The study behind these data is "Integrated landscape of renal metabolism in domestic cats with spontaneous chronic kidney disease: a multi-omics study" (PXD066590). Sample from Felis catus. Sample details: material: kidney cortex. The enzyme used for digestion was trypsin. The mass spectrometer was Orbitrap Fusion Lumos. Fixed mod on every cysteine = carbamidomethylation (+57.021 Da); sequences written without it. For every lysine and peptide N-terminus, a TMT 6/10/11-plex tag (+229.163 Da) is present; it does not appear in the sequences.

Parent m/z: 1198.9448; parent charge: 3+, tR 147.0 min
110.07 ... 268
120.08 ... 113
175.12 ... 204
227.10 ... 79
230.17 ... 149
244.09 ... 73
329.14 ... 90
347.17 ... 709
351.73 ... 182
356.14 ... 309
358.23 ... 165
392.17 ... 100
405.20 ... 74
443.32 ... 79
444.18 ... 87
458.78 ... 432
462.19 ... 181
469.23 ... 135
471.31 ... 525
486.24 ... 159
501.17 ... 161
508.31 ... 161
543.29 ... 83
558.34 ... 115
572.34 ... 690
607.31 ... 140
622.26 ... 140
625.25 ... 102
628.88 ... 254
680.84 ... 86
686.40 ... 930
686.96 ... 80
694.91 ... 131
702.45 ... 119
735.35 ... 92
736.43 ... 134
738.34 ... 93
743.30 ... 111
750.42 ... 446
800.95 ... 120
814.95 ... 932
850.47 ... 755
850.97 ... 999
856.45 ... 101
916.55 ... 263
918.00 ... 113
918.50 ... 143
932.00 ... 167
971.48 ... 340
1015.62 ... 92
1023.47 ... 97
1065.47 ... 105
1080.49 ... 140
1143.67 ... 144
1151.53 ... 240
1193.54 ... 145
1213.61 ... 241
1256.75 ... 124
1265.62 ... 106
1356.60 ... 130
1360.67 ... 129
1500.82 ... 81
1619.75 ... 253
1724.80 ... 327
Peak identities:
| m/z | ion |
|---|---|
| 175.12 | y1 +R |
| 347.17 | y3 +GD |
| 462.19 | y4 +N(+0.98) |
| 625.25 | y5 +Y |
| 738.34 | y6 +I |
| 1023.47 | y9 +GVE |
| 1080.49 | y10 +G |
| 1151.53 | y11 +A |
| 1619.75 | y15 |
| 702.45 | b2 +KD |
| 351.73 | b2++ |
| 916.55 | b4 +VD |
| 458.78 | b4++ |
| 1015.62 | b5 +V |
| 508.31 | b5++ |
| 1143.67 | b6 +Q |
| 572.34 | b6++ |
| 1256.75 | b7 +I |
| 628.88 | b7++ |
| 686.40 | b8++ +D |
| 750.42 | b9++ +Q |
| 814.95 | b10++ +E |
| 850.47 | b11++ +A |
| 932.00 | b12++ +Y |
| 227.10 | internal PE |
| 244.09 | internal DQ |
| 329.14 | internal QEA |
| 356.14 | internal PEE |
| 469.23 | internal LPEE |
| 230.17 | tag ion |
| 850.97 | b11++ isotope |
Sequence: KDVDVQIDQEAYLPEEIAGGVEIYN(+0.98)GDR
Reliability: firm
Molecular formula: C152[13C]8H250N36[15N]2O55 | Calculated monoisotopic mass: 3593.8143 Da | Precursor error: -0.5 ppm | Intensity explained: 66% | Bonds covered: 19 of 27 | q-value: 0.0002 | Protein match: ATPase H+ transporting V1 subunit E1 (ATP6V1E1, A0ABI7Z0R8) | Order not fixed by the main ion series: K1-D2, V3-D4, P14-I17, G20-E22, G26-D27